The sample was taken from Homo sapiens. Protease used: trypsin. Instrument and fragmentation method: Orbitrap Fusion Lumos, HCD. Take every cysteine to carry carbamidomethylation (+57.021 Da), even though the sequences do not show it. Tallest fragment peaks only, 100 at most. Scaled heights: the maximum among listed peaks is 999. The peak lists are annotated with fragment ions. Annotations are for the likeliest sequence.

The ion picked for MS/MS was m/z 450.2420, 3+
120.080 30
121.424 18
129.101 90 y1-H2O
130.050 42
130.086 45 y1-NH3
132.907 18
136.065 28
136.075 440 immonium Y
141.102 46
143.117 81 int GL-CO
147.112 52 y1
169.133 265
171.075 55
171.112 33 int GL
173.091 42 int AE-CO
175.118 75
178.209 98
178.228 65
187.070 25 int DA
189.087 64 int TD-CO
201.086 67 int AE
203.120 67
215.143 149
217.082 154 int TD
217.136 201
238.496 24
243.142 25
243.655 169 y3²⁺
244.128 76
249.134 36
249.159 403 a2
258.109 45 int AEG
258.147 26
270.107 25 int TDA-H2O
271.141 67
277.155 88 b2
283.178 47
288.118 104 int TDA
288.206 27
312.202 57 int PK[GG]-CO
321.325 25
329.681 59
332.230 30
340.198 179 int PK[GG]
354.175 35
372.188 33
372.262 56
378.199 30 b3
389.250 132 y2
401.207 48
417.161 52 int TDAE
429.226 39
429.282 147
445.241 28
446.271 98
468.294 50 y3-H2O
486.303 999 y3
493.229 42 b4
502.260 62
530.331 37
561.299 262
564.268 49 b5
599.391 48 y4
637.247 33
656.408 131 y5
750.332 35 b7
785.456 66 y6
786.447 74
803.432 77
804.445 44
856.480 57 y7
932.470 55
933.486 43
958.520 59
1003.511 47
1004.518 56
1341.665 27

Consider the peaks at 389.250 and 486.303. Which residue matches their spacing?
The interval measures 97.053 and matches proline (P), residue mass 97.053.

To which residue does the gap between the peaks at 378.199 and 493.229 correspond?
The spacing of 115.030 matches aspartate (D), whose residue mass is 115.027.

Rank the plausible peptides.
YITDAEGLPK[GG]K
Confidence: very strong
Alternatives: none found

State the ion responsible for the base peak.
Peak m/z 486.303 -> y3: the last 3 residues (PKK), charge 1+.